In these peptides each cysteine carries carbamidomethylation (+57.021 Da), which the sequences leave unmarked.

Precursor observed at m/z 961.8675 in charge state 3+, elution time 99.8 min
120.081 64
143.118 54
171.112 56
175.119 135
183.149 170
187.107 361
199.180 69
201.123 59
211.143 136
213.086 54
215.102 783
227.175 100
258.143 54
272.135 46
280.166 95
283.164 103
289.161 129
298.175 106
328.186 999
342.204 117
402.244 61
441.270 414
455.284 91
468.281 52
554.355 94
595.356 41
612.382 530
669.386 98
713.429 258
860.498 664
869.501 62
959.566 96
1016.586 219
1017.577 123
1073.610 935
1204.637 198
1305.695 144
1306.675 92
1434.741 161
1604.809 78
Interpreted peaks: 175.119 y(1) +R | 289.161 y(2) +N | 402.244 y(3) +I | 612.382 y(5) +PL | 713.429 y(6) +T | 860.498 y(7) +F | 959.566 y(8) +V | 1016.586 y(9) +G | 1073.610 y(10) +G | 1305.695 y(12) +TM | 1434.741 y(13) +E | 215.102 b(2) +DV | 328.186 b(3) +L | 441.270 b(4) +L | 554.355 b(5) +L | 669.386 b(6) +D | 869.501 b(8) +VT | 272.135 y(2)-NH3 | 595.356 y(5)-NH3 | 187.107 a(2) | 143.118 internal LG-CO | 171.112 internal LG | 183.149 internal PL-CO | 199.180 internal LL-CO | 201.123 internal VT | 211.143 internal PL | 227.175 internal LL | 258.143 internal SLG | 280.166 internal VTP-H2O | 298.175 internal VTP | 342.204 internal LLD | 455.284 internal LLLD | 468.281 internal PLSLG | 120.081 imm. F
Likeliest peptide: DVLLLDVTPLSLGIETMGGVFTPLINR
Reliability: 0.99
PTMs: none | Formula: C131H219N31O39S | Matched intensity: 92% | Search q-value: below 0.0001 | Neutral mass: 2882.581 Da

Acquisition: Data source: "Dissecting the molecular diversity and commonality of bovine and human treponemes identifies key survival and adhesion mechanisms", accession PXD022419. Comparative genomics of bovine digital dermatitis treponemes, human treponemes and a bovine gastrointestinal treponeme, supported by shotgun proteomics of the sequenced strains grown in routine culture. Proteomes were used to confirm expression of genes unique to bovine strains, such as the phosphate utilisation cluster and the mannuronic acid sugar pathway. Conditions of this sample: material: cell pellet. The enzyme used for digestion was trypsin. Mass spectrometer used: Q Exactive.